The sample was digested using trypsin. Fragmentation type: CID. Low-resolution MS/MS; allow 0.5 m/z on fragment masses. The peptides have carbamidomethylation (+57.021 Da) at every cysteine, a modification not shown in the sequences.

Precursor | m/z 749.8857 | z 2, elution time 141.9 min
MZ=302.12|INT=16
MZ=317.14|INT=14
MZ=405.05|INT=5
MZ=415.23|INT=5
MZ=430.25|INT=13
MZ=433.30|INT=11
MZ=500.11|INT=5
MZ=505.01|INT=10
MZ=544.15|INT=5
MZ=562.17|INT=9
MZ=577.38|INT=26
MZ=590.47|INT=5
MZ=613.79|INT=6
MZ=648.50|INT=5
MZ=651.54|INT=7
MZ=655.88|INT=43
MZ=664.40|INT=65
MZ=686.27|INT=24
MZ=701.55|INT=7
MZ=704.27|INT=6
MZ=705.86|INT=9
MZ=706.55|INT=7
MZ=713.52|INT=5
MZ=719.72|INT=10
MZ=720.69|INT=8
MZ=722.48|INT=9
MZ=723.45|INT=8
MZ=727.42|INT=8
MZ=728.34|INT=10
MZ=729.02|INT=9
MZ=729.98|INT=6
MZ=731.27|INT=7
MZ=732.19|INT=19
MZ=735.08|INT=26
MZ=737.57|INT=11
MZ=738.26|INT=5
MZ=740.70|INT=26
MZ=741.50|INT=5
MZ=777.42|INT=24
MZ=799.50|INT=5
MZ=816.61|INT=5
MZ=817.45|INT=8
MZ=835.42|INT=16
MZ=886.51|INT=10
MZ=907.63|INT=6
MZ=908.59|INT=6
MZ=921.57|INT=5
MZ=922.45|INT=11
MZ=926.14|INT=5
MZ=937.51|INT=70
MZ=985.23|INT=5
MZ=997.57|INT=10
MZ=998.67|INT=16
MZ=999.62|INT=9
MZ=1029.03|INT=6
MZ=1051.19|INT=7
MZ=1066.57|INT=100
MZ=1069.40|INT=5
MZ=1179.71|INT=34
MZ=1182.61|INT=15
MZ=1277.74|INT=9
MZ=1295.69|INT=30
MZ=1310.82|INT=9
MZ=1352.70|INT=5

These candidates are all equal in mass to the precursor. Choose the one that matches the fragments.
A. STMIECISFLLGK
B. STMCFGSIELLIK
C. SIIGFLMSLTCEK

Option A.

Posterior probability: 0.99
Fragment annotation: 317.14 y3; 430.25 y4; 577.38 y5; 664.40 y6; 777.42 y7; 937.51 y8; 1066.57 y9; 1179.71 y10; 590.47 y10(2+); 1310.82 y11; 655.88 y11(2+); 706.55 y12(2+); 433.30 b4; 562.17 b5; 835.42 b7; 922.45 b8; 1069.40 b9; 1182.61 b10; 1295.69 b11; 1352.70 b12; 302.12 b3-H2O; 415.23 b4-H2O; 544.15 b5-H2O; 704.27 b6-H2O; 817.45 b7-H2O; 1277.74 b11-H2O; 740.70 precursor-H2O(2+)